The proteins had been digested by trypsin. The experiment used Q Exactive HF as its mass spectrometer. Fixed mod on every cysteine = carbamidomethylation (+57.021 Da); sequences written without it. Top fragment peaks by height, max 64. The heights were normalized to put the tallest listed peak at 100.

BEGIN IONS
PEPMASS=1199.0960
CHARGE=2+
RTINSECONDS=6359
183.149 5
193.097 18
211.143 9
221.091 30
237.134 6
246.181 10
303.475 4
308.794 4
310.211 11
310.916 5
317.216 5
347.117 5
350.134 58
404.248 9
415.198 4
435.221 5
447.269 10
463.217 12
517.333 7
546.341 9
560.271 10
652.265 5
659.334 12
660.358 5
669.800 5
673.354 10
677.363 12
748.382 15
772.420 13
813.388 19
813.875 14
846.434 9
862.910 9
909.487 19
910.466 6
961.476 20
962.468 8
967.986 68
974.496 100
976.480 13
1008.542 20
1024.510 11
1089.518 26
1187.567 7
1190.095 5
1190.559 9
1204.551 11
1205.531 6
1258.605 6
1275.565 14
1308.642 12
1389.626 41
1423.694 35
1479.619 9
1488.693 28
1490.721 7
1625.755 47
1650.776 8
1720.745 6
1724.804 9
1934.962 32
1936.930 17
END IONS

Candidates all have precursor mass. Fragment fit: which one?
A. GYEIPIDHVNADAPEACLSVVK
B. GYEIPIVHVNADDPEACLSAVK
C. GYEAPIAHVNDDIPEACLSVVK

B, GYEIPIVHVNADDPEACLSAVK.

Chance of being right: 99%
Interpreted peaks:
- 183.149: int. IP-28
- 193.097: a2
- 211.143: int. IP
- 221.091: b2
- 237.134: int. VH
- 246.181: y2
- 310.211: int. PIV
- 317.216: y3
- 350.134: b3
- 404.248: y4
- 435.221: a4
- 447.269: int. PIVH
- 463.217: b4
- 517.333: y5
- 546.341: int. PIVHV
- 560.271: b5
- 673.354: b6
- 677.363: y6
- 772.420: b7
- 813.388: y15^2
- 862.910: y16^2
- 909.487: b8
- 967.986: y18^2
- 974.496: y9
- 1008.542: b9
- 1024.510: y19^2
- 1089.518: y10
- 1190.095: p-18^2
- 1190.559: p-17^2
- 1204.551: y11
- 1275.565: y12
- 1308.642: b12
- 1389.626: y13
- 1423.694: b13
- 1488.693: y14
- 1625.755: y15
- 1724.804: y16
- 1934.962: y18